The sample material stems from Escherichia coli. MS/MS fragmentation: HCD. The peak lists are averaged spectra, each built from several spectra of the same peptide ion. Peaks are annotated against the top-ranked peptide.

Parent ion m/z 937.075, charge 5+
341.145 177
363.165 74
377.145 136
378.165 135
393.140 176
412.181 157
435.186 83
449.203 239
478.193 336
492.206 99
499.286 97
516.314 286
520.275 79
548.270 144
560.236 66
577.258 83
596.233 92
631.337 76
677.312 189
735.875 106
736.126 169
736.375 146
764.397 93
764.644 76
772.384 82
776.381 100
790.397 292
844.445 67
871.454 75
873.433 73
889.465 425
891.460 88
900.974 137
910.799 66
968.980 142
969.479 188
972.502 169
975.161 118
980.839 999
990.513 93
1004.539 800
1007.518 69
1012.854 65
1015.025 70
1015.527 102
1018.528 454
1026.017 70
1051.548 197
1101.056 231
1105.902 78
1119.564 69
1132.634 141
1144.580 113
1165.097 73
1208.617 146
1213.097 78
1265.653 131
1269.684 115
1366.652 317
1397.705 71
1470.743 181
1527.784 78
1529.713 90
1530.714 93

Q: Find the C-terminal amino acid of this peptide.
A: K, lysine.

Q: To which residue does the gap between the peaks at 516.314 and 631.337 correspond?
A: The spacing comes out at 115.023. That corresponds to aspartate (D), residue mass 115.027.

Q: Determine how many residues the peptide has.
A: 41 residues long.

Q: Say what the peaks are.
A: y4+ 516.314, y5+ +D 631.337, y8+ +PYL 1004.539, y9+ +K 1132.634, y10+ +H 1269.684, y15++ 900.974, y17++ +ID 1015.025, y19++ +GD 1101.056, y20++ +K 1165.097, y21++ +S 1208.617, y26++ 1470.743, y26+++ 980.839, y27+++ +L 1018.528, y28+++ +V 1051.548, y29+++ +Y 1105.902, b4+ 449.203, b5+ +V 548.270, b6+ +E 677.312, b7+ +L 790.397, b8+ +V 889.465, b9+ +T 990.513, b12+ +FND 1366.652, b13+ +Y 1529.713, y4-NH3+ 499.286, y12-NH3+ 1527.784, y12-NH3++ 764.397, b7-H2O+ 772.384, b8-H2O+ 871.454, b9-H2O+ 972.502, b10-H2O+ 1119.564, a5+ 520.275, internal PNE 341.145, internal TFN 363.165, internal FND 377.145, internal DYV 378.165, internal NDY 393.140, internal PNEA 412.181, internal TFND 478.193, internal NDYV 492.206, y17++ iso1 1015.527, b13+ iso1 1530.714

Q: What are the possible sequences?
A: YGLDVELVTFNDYVLPNEALSKGDIDANAFQHKPYLDQQLK
Match probability: 0.99

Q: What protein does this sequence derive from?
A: D-methionine-binding lipoprotein MetQ (metQ, P28635), residues 57 to 97.

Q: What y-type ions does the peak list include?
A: y4, y5, y8, y9, y10, y15, y17, y19, y20, y21, y26, y27, y28 and y29.

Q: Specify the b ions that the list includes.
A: b4, b5, b6, b7, b8, b9, b12 and b13.